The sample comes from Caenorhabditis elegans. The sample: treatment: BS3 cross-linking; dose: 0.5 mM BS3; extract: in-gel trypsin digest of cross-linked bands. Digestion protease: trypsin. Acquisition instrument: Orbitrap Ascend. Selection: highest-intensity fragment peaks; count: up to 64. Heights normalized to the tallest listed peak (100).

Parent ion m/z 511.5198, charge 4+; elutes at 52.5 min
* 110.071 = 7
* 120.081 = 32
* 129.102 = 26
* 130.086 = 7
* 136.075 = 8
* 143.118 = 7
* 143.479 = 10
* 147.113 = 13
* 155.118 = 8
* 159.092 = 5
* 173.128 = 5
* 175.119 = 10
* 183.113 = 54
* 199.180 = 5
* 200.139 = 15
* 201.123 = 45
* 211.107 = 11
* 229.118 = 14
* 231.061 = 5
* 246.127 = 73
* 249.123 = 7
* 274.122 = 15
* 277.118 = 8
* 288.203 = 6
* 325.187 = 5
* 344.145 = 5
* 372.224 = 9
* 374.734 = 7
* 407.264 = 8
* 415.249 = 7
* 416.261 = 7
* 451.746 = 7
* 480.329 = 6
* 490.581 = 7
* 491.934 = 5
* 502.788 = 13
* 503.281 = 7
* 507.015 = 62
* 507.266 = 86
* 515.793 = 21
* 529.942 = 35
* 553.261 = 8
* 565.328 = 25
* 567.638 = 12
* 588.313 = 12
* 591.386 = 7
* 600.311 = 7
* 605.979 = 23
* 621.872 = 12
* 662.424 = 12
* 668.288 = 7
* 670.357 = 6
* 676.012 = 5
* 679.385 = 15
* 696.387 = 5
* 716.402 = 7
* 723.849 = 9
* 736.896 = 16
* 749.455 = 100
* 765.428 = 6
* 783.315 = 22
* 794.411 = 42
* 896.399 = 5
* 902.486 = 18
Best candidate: QVDLDDDIVKWKD[+57.0215]IQR
Certainty: 85%
PTMs: carbamidomethylation on D13
Precursor mass error: +3.3 ppm
Intensity explained: 52%
Bond coverage: 13 of 15
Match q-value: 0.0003
Protein's organism: Caenorhabditis elegans
Precursor neutral mass: 2042.050 Da
Order taken from the database: Q1-V2, I14-Q15
What each peak is:
m/z 159.092: immonium W
m/z 175.119: y1
m/z 200.139: a2
m/z 201.123: internal-DL-CO
m/z 211.107: b2-NH3
m/z 229.118: internal-DL
m/z 231.061: internal-DD
m/z 344.145: internal-DLD
m/z 416.261: y3
m/z 451.746: y6++
m/z 507.015: parent-H2O++++
m/z 507.266: parent-NH3++++
m/z 515.793: y7++
m/z 529.942: y12+++
m/z 553.261: b5-H2O
m/z 565.328: y8++
m/z 567.638: y13+++
m/z 588.313: y4
m/z 600.311: internal-WKD[+57.0215]I
m/z 605.979: y14+++
m/z 621.872: y9++
m/z 668.288: b6-H2O
m/z 679.385: y10++
m/z 716.402: y5
m/z 736.896: y11++
m/z 783.315: b7-H2O
m/z 794.411: y12++
m/z 896.399: b8-H2O
m/z 902.486: y6